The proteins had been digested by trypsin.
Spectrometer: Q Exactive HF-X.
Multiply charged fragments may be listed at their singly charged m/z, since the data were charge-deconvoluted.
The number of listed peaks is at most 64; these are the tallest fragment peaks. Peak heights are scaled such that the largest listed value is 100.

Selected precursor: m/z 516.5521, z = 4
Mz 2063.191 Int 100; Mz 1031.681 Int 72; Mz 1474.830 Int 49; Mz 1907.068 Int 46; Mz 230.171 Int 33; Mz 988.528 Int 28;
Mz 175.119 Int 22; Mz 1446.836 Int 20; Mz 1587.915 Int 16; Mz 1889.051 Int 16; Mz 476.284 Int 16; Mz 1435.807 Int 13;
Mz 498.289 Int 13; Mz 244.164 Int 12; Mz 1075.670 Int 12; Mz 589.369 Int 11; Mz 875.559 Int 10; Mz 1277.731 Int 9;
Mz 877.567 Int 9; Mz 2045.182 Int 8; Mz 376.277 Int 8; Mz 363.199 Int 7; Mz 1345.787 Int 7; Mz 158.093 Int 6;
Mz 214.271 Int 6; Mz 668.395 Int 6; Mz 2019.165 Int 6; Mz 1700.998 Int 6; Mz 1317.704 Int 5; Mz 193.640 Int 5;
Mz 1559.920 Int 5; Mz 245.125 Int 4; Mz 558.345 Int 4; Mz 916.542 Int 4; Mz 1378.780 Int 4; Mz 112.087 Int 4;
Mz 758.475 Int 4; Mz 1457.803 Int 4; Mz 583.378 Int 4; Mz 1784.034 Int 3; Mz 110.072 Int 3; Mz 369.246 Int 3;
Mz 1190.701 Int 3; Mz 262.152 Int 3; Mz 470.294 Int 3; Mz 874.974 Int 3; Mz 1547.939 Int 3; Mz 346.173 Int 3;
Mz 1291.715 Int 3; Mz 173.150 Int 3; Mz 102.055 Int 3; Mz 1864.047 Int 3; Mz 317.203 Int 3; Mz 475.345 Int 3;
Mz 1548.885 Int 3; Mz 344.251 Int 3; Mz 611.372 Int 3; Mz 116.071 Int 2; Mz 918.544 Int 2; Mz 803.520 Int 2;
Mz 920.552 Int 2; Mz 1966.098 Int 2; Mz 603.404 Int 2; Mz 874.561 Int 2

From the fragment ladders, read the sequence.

Precursor m/z = 516.5521, charge = 4+, neutral mass = 2062.179 Da.

For the y series, read from the C-terminus and start from water plus a proton (19.018):
y1 175.119: +156.101 = R
y2 262.152: +87.033 = S
y3 363.199: +101.047 = T
y4 476.284: +113.085 = L/I
y5 589.369: +113.085 = L/I
y7 1075.670: +486.301 = a gap, perhaps E + K(+229.16)
y8 1190.701: +115.031 = D
y9 1277.731: +87.030 = S
y10 1378.780: +101.049 = T
y11 1435.807: +57.027 = G
y12 1548.885: +113.078 = L/I
How far from the last y ion to MH+? 514.30 = a gap, perhaps E + R, or V + W, after taking off the terminal +229.16

b ladder from the N-terminus, baseline proton = 1.007:
b? 988.528: +987.521 = a gap (residues unknown)
b? 1345.787: +357.259 = K(+229.16)
b? 1474.830: +129.043 = E
b? 1587.915: +113.085 = L/I
b? 1700.998: +113.083 = L/I
Remaining mass between the last b ion and MH+ - H2O: 344.18 = a gap (residues unknown)

Together the steps give (514.30 Da)LGTSDK(+229.16)ELLTSR, with each open stretch written as its mass. Read L as L or I.

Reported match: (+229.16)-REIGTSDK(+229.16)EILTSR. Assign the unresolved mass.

Gap 514.30 -> (+229.16)-RE (514.307)
The whole peptide comes to 2062.179 Da, against 2062.179 measured.

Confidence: secure, 99%
Peak identities: 102.055: E immonium; 112.087: R-17 immonium; 158.093: y1-17; 175.119: y1; 193.640: b1^2+; 230.171: cleaved tag; 245.125: y2-17; 262.152: y2; 346.173: y3-17; 363.199: y3; 476.284: y4; 498.289: b2-17; 589.369: y5; 611.372: b3-17; 668.395: b4-17; 988.528: b7; 1075.670: y7; 1190.701: y8; 1277.731: y9; 1345.787: b8; 1378.780: y10; 1435.807: y11; 1446.836: a9; 1457.803: b9-17; 1474.830: b9; 1548.885: y12; 1559.920: a10; 1587.915: b10; 1700.998: b11; 1784.034: b12-18; 2063.191: precursor